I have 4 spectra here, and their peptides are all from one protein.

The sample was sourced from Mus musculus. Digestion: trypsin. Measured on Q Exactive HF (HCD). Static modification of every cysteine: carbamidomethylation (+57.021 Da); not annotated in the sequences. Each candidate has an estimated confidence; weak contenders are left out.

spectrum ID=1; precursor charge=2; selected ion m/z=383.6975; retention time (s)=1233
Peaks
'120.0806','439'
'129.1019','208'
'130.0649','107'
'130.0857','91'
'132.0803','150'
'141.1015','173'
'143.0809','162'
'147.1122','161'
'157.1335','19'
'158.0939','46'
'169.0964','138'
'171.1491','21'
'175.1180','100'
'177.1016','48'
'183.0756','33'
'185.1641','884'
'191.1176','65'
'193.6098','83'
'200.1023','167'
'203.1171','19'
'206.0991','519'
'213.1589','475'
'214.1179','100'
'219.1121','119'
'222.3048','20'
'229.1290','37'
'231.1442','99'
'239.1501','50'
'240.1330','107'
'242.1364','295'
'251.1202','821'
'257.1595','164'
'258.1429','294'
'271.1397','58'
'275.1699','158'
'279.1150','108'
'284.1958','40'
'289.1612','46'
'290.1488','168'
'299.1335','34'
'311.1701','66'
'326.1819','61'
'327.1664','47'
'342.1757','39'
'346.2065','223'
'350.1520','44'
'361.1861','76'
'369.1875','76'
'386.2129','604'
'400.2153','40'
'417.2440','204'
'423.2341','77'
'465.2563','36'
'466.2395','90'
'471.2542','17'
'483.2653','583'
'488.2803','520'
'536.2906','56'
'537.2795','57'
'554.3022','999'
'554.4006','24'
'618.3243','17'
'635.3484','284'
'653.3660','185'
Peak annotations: 147.1122 (y1 +K), 275.1699 (y2 +Q), 346.2065 (y3 +A), 417.2440 (y4 +A), 488.2803 (y5 +A), 635.3484 (y6 +F), 279.1150 (b2 +MF), 350.1520 (b3 +A), 129.1019 (y1-H2O), 130.0857 (y1-NH3), 257.1595 (y2-H2O), 258.1429 (y2-NH3), 400.2153 (y4-NH3), 471.2542 (y5-NH3), 618.3243 (y6-NH3), 251.1202 (a2), 214.1179 (internal AAA), 271.1397 (internal AAQ), 290.1488 (internal FAA), 342.1757 (internal AAAQ), 361.1861 (internal FAAA), 120.0806 (imm. F)
Likeliest peptide: MFAAAQK
Certainty: 0.99
Also possible: nothing close

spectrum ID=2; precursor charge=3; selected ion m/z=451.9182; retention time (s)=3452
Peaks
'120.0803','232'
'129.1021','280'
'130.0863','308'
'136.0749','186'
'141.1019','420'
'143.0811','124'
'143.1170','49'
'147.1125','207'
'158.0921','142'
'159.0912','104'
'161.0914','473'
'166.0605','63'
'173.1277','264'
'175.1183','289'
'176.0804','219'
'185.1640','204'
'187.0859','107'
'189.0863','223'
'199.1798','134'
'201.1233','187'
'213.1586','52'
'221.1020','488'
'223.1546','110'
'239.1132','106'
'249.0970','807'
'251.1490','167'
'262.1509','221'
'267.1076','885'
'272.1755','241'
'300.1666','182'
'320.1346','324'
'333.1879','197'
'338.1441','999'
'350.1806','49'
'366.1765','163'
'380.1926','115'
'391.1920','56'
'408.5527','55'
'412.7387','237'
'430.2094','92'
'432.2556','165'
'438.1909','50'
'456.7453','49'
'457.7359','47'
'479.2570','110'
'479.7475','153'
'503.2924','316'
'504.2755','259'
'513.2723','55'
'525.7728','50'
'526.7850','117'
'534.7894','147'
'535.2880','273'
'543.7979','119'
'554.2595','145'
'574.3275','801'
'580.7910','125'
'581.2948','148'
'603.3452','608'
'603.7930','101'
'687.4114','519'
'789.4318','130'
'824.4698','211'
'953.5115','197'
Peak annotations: 175.1183 (y1 +R), 333.1879 (y3 +TG), 432.2556 (y4 +V), 503.2924 (y5 +A), 574.3275 (y6 +A), 687.4114 (y7 +L), 824.4698 (y8 +H), 412.7387 (y8++), 953.5115 (y9 +E), 189.0863 (b2 +TS), 158.0921 (y1-NH3), 161.0914 (a2), 366.1765 (internal VEH), 380.1926 (internal EHL), 479.2570 (internal LVEH)
Likeliest peptide: TSLVEHLAAVTGR
Certainty: 0.99
Also possible: nothing close

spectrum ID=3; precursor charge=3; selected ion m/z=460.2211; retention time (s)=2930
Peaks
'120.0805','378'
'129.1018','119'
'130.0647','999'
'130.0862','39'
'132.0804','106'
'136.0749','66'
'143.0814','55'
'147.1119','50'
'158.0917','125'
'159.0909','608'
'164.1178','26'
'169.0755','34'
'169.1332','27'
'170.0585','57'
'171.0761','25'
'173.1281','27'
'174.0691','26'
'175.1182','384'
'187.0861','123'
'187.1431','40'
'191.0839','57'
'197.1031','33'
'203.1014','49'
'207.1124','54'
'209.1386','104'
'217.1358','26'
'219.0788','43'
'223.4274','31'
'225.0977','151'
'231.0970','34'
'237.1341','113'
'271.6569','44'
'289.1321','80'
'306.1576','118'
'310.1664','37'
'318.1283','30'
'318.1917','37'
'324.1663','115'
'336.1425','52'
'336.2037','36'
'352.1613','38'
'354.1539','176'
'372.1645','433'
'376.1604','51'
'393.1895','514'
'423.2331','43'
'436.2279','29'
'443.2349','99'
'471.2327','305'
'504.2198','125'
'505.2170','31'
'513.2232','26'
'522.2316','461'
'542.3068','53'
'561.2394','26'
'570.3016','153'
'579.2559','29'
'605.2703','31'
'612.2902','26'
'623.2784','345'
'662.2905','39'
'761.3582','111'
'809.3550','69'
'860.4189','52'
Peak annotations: 175.1182 (y1 +R), 306.1576 (y2 +M), 393.1895 (y3 +S), 522.2316 (y4 +E), 623.2784 (y5 +T), 809.3550 (y6 +W), 372.1645 (b3 +FSH), 471.2327 (b4 +V), 570.3016 (b5 +V), 158.0917 (y1-NH3), 289.1321 (y2-NH3), 376.1604 (y3-NH3), 504.2198 (y4-H2O), 605.2703 (y5-H2O), 354.1539 (b3-H2O), 207.1124 (a2), 443.2349 (a4), 542.3068 (a5), 191.0839 (internal SM-CO), 197.1031 (internal SH-CO), 203.1014 (internal TE-CO), 209.1386 (internal HV-CO), 219.0788 (internal SM), 225.0977 (internal SH), 231.0970 (internal TE), 237.1341 (internal HV), 318.1283 (internal TES), 324.1663 (internal SHV), 336.2037 (internal HVV), 423.2331 (internal SHVV), 120.0805 (imm. F), 159.0909 (imm. W)
Likeliest peptide: FSHVVWTESMR
Certainty: 0.99
Also possible: nothing close

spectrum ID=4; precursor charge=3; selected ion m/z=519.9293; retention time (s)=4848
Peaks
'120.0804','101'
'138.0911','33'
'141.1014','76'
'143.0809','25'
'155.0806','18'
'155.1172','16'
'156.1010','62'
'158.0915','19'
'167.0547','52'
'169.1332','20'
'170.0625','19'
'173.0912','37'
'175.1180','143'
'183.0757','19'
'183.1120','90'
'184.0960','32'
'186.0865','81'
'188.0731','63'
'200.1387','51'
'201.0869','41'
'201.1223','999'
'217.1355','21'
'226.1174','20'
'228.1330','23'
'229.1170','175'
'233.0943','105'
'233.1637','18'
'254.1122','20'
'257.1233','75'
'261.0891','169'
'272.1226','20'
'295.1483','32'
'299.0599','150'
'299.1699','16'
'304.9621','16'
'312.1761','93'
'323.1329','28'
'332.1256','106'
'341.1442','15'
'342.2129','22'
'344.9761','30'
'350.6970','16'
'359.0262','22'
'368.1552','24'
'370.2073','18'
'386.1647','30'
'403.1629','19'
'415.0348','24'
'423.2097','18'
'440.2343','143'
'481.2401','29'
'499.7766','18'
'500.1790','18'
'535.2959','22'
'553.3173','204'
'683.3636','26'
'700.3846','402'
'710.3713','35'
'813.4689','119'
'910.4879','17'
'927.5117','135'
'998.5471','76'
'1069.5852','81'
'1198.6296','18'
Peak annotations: 175.1180 (y1 +R), 312.1761 (y2 +H), 440.2343 (y3 +Q), 553.3173 (y4 +L), 700.3846 (y5 +F), 350.6970 (y5++), 813.4689 (y6 +I), 927.5117 (y7 +N), 998.5471 (y8 +A), 499.7766 (y8++), 1069.5852 (y9 +A), 535.2959 (y9++), 1198.6296 (y10 +E), 229.1170 (b2 +DL), 158.0915 (y1-NH3), 295.1483 (y2-NH3), 423.2097 (y3-NH3), 683.3636 (y5-NH3), 910.4879 (y7-NH3), 201.1223 (a2), 143.0809 (internal AA), 173.0912 (internal EA-CO), 183.0757 (internal EA-H2O), 186.0865 (internal AN), 200.1387 (internal NI-CO), 201.0869 (internal EA), 228.1330 (internal NI), 233.0943 (internal ME-CO), 254.1122 (internal EAA-H2O), 257.1233 (internal AAN), 261.0891 (internal ME), 272.1226 (internal EAA), 299.1699 (internal ANI), 332.1256 (internal MEA), 370.2073 (internal AANI), 386.1647 (internal EAAN), 403.1629 (internal MEAA), 120.0804 (imm. F)
Likeliest peptide: DLMEAANIFLQHR
Certainty: 0.99
Also possible: nothing close

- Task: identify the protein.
  Midasin (Mdn1, A2ANY6).